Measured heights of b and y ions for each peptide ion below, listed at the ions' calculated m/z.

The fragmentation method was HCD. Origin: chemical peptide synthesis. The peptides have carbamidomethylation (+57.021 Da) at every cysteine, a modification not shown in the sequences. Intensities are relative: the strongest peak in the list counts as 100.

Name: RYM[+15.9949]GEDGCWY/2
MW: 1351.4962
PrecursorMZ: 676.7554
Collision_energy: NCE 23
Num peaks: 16
182.0812 16 y1
320.1717 2 b2
368.1605 27 y2
413.1634 3 b7^2+
467.2071 3 b3
493.1787 5 b8^2+
528.1911 2 y3
586.2184 17 b9^2+
653.2712 7 b5
700.2396 1 y5
768.2981 7 b6
825.3196 11 b7
886.3036 1 y7
985.3502 100 b8
1033.3390 1 y8
1171.4296 27 b9

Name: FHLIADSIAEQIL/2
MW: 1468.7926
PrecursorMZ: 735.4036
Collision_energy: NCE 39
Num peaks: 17
132.1019 11 y1
245.1860 17 y2
285.1346 77 b2
349.1870 2 b6^2+
373.2445 1 y3
392.7030 5 b7^2+
398.2187 100 b3
449.2451 1 b8^2+
484.7636 1 b9^2+
511.3027 28 b4
582.3398 20 b5
697.3668 20 b6
784.3988 61 b7
897.4828 21 b8
968.5200 21 b9
1097.5626 9 b10
1225.6212 3 b11

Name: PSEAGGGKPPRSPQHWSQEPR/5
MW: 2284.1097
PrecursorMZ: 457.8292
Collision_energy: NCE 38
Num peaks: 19
175.1190 28 y1
185.0921 19 b2
272.1717 100 y2
314.1347 12 b3
385.1718 8 b4
401.2143 14 y3
449.5652 2 b14^3+
470.2252 7 y7^2+
529.2729 21 y4
534.6025 8 y13^3+
615.3152 2 y16^3+
616.3049 56 y5
658.0014 3 y18^3+
673.8442 4 b14^2+
684.3311 4 b8
752.8738 15 y12^2+
801.4002 54 y13^2+
802.3842 43 y6
939.4431 6 y7

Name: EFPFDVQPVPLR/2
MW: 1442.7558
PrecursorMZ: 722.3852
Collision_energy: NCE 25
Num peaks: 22
175.1190 1 y1
277.1183 5 b2
288.2030 1 y2
374.1711 1 b3
385.2558 15 y3
484.3242 1 y4
521.2394 1 b4
535.8033 1 y9^2+
581.3770 36 y5
584.3297 100 y10^2+
636.2664 1 b5
657.8639 3 y11^2+
709.4355 17 y6
735.3348 3 b6
808.5040 6 y7
863.3934 2 b7
923.5309 8 y8
960.4462 1 b8
1059.5145 1 b9
1070.5994 4 y9
1167.6521 11 y10
1269.6514 1 b11

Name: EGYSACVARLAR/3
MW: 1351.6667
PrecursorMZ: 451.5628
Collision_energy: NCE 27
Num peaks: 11
175.1190 5 y1
187.0713 2 b2
258.1743 1 y4^2+
293.6928 4 y5^2+
343.2270 6 y6^2+
359.2401 1 y3
423.2423 34 y7^2+
458.7609 52 y8^2+
502.2769 100 y9^2+
583.8086 20 y10^2+
612.3193 11 y11^2+

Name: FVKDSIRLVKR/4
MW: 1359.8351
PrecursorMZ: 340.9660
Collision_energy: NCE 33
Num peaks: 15
175.1190 42 y1
247.1441 1 b2
291.1994 1 y7^3+
303.2139 9 y2
336.2374 7 y5^2+
372.2400 3 y9^3+
392.7794 7 y6^2+
402.2823 5 y3
405.2628 2 y10^3+
423.7452 3 b7^2+
436.2954 58 y7^2+
490.2660 1 b4
493.8089 100 y8^2+
515.3664 10 y4
557.8564 65 y9^2+

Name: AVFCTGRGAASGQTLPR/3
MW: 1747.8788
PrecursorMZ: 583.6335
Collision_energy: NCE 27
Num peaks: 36
171.1128 15 b2
175.1190 1 y1
243.6554 1 y4^2+
272.1717 5 y2
307.6847 1 y5^2+
318.1812 3 b3
336.1954 1 y6^2+
379.7114 1 y7^2+
385.2558 4 y3
415.2299 1 y8^2+
425.2054 1 b8^2+
460.7240 1 b9^2+
486.3035 9 y4
496.2426 1 b10^2+
539.7585 1 b11^2+
557.3098 1 y11^2+
568.2693 1 b12^2+
579.2595 1 b5
585.8206 8 y12^2+
614.3621 3 y5
632.2986 1 b13^2+
636.3444 27 y13^2+
671.3835 6 y6
682.8224 1 b14^2+
716.3597 41 y14^2+
758.4155 7 y7
789.8939 100 y15^2+
792.3821 1 b7
829.4526 3 y8
839.4281 2 y16^2+
849.4036 1 b8
920.4407 2 b9
957.5112 1 y10
991.4778 2 b10
1078.5099 1 b11
1135.5312 1 b12

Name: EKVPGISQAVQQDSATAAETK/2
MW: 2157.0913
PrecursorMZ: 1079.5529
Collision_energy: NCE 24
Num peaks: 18
248.1605 3 y2
258.1448 3 b2
357.2133 9 b3
448.2402 3 y4
519.2773 3 y5
624.3715 4 b6
778.3941 7 y8
901.4500 100 y18^2+
910.4993 3 b9
950.9842 17 y19^2+
955.9763 5 b19^2+
1021.4796 3 y10
1149.5382 6 y11
1248.6067 3 y12
1319.6438 4 y13
1380.7118 4 b13
1534.7344 8 y15
1801.8927 10 y18

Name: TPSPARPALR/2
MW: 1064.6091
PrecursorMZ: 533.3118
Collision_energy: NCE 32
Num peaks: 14
175.1190 100 y1
199.1077 28 b2
286.1397 11 b3
288.2030 3 y2
390.7456 20 y7^2+
434.2616 19 y8^2+
454.2296 2 b5
456.2929 30 y4
482.7880 42 y9^2+
610.3307 11 b6
778.4206 3 b8
780.4839 4 y7
867.5159 5 y8
891.5047 41 b9

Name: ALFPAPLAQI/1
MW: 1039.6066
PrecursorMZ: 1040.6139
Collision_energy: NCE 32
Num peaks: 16
132.1019 1 y1
185.1284 12 b2
260.1605 12 y2
331.1976 15 y3
332.1969 12 b3
429.2496 12 b4
444.2816 3 y4
500.2867 6 b5
541.3344 100 y5
597.3395 7 b6
612.3715 5 y6
709.4243 22 y7
710.4236 3 b7
781.4607 2 b8
856.4927 8 y8
909.5193 1 b9

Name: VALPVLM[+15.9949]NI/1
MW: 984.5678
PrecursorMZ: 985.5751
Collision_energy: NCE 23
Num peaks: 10
284.1969 2 b3
381.2496 2 b4
393.1802 5 y3
480.3181 10 b5
506.2643 17 y4
593.4021 17 b6
702.3855 100 y6
740.4375 21 b7
815.4695 26 y7
854.4804 28 b8

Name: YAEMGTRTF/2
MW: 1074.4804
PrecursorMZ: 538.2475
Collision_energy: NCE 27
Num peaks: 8
166.0863 100 y1
235.1077 25 b2
267.1339 29 y2
364.1503 19 b3
581.3042 26 y5
712.3447 23 y6
841.3873 41 y7
912.4244 22 y8